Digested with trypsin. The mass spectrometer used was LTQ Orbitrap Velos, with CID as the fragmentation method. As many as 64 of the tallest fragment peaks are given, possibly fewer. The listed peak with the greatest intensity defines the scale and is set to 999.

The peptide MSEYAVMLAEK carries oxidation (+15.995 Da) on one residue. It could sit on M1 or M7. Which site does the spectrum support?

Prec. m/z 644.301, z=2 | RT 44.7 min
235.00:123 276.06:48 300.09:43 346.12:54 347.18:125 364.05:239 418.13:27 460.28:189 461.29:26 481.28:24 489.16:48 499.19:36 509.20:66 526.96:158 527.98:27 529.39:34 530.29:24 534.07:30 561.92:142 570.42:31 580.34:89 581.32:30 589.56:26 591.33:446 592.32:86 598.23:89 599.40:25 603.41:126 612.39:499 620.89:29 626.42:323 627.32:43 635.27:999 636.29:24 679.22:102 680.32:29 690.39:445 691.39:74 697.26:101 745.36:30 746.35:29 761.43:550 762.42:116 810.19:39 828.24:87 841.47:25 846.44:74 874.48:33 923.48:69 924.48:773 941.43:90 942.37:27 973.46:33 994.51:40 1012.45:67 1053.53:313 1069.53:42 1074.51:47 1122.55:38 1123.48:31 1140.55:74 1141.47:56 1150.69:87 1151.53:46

The modification resides on M1; written in full, M[+15.9949]SEYAVMLAEK. The modification must be on M1, not on M7, to fit y5 at 591.33, y7 at 761.43 and y8 at 924.48.

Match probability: 0.99
Fragment annotation: 347.18 is y3 +AEK, 460.28 is y4 +L, 591.33 is y5 +M, 690.39 is y6 +V, 761.43 is y7 +A, 924.48 is y8 +Y, 1053.53 is y9 +E, 1140.55 is y10 +S, 598.23 is b5, 941.43 is b8 +VML, 1012.45 is b9 +A, 1141.47 is b10 +E, 1122.55 is y10-H2O, 346.12 is b3-H2O, 1123.48 is b10-H2O, 592.32 is y5 isotope, 691.39 is y6 isotope